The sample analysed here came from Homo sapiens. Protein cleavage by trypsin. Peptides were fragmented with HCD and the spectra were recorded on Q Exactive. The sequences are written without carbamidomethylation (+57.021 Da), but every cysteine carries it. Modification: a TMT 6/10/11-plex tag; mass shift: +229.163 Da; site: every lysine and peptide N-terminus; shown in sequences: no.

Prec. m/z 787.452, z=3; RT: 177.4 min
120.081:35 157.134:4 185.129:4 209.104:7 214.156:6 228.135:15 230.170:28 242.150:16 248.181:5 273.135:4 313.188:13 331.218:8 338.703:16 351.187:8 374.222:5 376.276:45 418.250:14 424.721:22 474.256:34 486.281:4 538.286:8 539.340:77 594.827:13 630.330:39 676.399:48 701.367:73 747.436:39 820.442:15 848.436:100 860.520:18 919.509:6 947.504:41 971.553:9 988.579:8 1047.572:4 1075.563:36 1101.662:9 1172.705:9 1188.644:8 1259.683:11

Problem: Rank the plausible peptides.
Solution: TSPDAFVQLALQLAHYK (0.99)

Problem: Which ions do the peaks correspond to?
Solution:
120.081: imm(F)
157.134: LA-CO internal
185.129: LA internal
209.104: AH internal
214.156: QL-CO internal
228.135: VQ internal
230.170: intact tag
242.150: QL internal
313.188: QLA internal
331.218: b1
338.703: y3^2
374.222: y4^2
376.276: y1
418.250: b2
486.281: y6-NH3^2
539.340: y2
630.330: b4
676.399: y3
701.367: b5
747.436: y4
820.442: a6
848.436: b6
860.520: y5
919.509: a7
947.504: b7
971.553: y6-NH3
988.579: y6
1047.572: a8
1075.563: b8
1101.662: y7
1172.705: y8
1188.644: b9
1259.683: b10

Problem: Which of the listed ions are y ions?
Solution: y1, y2, y3, y4, y5, y6, y7 and y8.

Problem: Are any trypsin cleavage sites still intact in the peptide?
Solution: None were missed.

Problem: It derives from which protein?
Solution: Carnitine O-palmitoyltransferase 1, liver isoform (CPT1A, P50416), residues 564 to 580.

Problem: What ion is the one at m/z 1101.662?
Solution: m/z 1101.662 is due to y7, that is, the last 7 residues (LQLAHYK), charge 1+.